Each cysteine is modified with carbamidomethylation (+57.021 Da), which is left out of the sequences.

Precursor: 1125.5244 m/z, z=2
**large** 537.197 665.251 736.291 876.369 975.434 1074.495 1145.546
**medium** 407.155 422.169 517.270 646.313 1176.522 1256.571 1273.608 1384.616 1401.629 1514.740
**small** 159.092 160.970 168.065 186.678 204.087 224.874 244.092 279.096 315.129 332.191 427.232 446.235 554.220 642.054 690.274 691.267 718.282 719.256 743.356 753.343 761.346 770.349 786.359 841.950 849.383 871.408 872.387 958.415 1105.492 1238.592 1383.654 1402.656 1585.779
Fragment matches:
- 332.191: y3 +NAK
- 446.235: y4 +N
- 517.270: y5 +A
- 646.313: y6 +E
- 761.346: y7 +D
- 876.369: y8 +D
- 975.434: y9 +V
- 1074.495: y10 +V
- 1145.546: y11 +A
- 1273.608: y12 +Q
- 1514.740: y14 +LQ
- 1585.779: y15 +A
- 422.169: b3 +[Gln->pyro-Glu]-QFY
- 537.197: b4 +D
- 665.251: b5 +Q
- 736.291: b6 +A
- 849.383: b7 +L
- 1105.492: b9 +QQ
- 1176.522: b10 +A
- 958.415: y9-NH3
- 1256.571: y12-NH3
- 1383.654: y13-H2O
- 1384.616: y13-NH3
- 718.282: b6-H2O
- 719.256: b6-NH3
- 244.092: internal-DQ
- 279.096: internal-YD
- 315.129: internal-DQA
- 407.155: internal-YDQ
- 554.220: internal-FYDQ
Shortlist:
1) [Gln->pyro-Glu]-QFYDQALQQAVVDDEANNAK (99%)
Formula: C97H144N26O36 | Precursor error: +4.7 ppm | Explained intensity: 82% | Backbone bonds with an ion: 15 of 19 | Order taken from the database: Q1-Y3, N18-K20

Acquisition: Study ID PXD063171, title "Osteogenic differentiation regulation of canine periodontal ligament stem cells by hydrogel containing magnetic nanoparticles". The sample under study is from Canis lupus lupus. Experimental condition: material: periodontal ligament stem cells. The protein sample was treated with trypsin for digestion. Data acquired on Q Exactive.